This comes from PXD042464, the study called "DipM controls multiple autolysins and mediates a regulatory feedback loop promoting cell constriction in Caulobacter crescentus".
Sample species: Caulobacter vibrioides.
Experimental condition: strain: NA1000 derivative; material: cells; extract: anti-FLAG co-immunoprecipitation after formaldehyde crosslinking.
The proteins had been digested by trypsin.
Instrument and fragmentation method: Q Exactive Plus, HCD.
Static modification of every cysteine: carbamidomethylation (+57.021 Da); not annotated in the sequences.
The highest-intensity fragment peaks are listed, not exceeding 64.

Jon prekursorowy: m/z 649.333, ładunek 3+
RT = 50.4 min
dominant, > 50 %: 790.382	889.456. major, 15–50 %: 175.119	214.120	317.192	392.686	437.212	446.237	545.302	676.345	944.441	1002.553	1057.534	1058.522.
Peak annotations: [(175.119, "y1 +R"), (317.192, "y3 +AA"), (446.237, "y4 +E"), (545.302, "y5 +V"), (676.345, "y6 +M"), (790.382, "y7 +N"), (889.456, "y8 +V"), (1002.553, "y9 +I"), (437.212, "b7^2"), (944.441, "b8 +A"), (1057.534, "b9 +I"), (392.686, "b6-H2O^2"), (214.120, "internal VN")]
First choice: KW[+31.9898]PETQAAIVNMVEAAR (more likely than not)
Neutral mass: 1944.977 Da